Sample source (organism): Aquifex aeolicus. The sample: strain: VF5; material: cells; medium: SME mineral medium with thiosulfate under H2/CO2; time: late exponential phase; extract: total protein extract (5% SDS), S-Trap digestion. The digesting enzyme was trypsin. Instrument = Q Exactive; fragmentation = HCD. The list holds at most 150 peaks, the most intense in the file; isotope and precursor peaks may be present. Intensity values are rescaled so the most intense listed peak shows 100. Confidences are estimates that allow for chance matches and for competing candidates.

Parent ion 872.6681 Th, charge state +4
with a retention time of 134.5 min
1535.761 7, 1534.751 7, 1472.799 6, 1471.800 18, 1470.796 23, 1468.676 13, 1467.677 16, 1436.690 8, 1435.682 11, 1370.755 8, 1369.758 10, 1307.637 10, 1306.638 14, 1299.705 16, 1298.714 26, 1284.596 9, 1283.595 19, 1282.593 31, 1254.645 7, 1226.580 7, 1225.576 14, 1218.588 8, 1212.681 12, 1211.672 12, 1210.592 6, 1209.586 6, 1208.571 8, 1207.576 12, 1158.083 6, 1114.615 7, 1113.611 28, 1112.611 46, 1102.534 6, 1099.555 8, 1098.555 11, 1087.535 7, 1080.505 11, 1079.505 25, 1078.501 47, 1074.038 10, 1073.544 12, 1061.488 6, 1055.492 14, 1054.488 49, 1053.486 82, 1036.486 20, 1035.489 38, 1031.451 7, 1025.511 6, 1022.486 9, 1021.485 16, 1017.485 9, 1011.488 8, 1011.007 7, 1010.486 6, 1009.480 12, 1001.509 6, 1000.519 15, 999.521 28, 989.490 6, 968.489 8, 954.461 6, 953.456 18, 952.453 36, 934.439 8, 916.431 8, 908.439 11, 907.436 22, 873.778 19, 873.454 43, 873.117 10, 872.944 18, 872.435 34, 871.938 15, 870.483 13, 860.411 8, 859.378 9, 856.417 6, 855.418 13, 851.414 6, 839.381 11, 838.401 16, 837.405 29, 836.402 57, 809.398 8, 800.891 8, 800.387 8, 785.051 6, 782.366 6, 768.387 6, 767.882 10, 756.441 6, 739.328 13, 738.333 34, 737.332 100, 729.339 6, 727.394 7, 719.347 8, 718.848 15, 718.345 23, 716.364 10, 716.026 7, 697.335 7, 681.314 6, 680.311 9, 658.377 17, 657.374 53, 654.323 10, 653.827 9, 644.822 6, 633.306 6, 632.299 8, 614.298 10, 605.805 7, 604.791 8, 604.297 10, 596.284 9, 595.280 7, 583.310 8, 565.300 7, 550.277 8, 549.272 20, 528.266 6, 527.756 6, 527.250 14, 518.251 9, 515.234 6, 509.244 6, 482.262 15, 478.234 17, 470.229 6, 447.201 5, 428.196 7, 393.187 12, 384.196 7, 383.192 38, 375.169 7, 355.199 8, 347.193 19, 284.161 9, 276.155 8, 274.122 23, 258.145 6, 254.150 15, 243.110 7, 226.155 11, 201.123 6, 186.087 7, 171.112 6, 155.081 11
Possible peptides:
1) TPGHPEYGLTPGVEVTTGNLGQGFGNAVGMAMAEK (prob. 99%)
Modifications: none
Precursor mass error: -3.3 ppm
Matched intensity: 59%
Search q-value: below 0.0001
Organism: Aquifex aeolicus
Stretches of unproven order: T1-H4, P5-G8, P11-G12, T16-L20, G21-Q22, E34-K35
Assigned peaks:
- y2, 276.16
- y3, 347.19
- y4, 478.23
- y5, 549.27
- y6, 680.31
- y7, 737.33
- y8, 836.40
- y9, 907.44
- y10, 1021.49
- y11, 1078.50
- y12, 1225.58
- y13, 1282.59
- y15, 1467.68
- b4, 393.19
- b8, 839.38
- b9, 952.45
- b10, 1053.49
- b10(2+), 527.25
- b12, 1207.58
- b12(2+), 604.30
- b13, 1306.64
- b13(2+), 653.83
- b14, 1435.68
- b14(2+), 718.35
- b15, 1534.75
- b15(2+), 767.88
- b20(2+), 1011.01
- y2-H2O, 258.15
- y11-NH3, 1061.49
- y16-NH3(2+), 782.37
- b9-H2O, 934.44
- b10-H2O, 1035.49
- b10-H2O(2+), 518.25
- b12-H2O(2+), 595.28
- b13-H2O(2+), 644.82
- b16-H2O(2+), 809.40
- a2, 171.11
- a10, 1025.51
- internal PG, 155.08
- internal GQ, 186.09
- internal VT, 201.12
- internal GQG, 243.11
- internal PGV, 254.15
- internal AMA, 274.12
- internal TPGV, 355.20
- internal PGVE, 383.19
- internal PGVEV, 482.26
- internal PGVEVT, 583.31
- internal PGVE iso1, 384.20
- b10(2+) iso1, 527.76
- y5 iso1, 550.28
- b13(2+) iso1, 654.32
- y6 iso1, 681.31
- b14(2+) iso1, 718.85
- b14(2+) iso2, 719.35
- y7 iso1, 738.33
- b15(2+) iso1, 768.39
- y8 iso1, 837.41
- y8 iso2, 838.40
- y9 iso1, 908.44
- b9 iso1, 953.46
- b9 iso2, 954.46
- y10 iso1, 1022.49
- b10-H2O iso1, 1036.49
- b10 iso1, 1054.49
- b10 iso2, 1055.49
- y11 iso1, 1079.51
- y11 iso2, 1080.51
- b12 iso1, 1208.57
- y12 iso1, 1226.58
- y13 iso1, 1283.60
- y13 iso2, 1284.60
- b13 iso1, 1307.64
- b14 iso1, 1436.69
- y15 iso1, 1468.68
- b15 iso1, 1535.76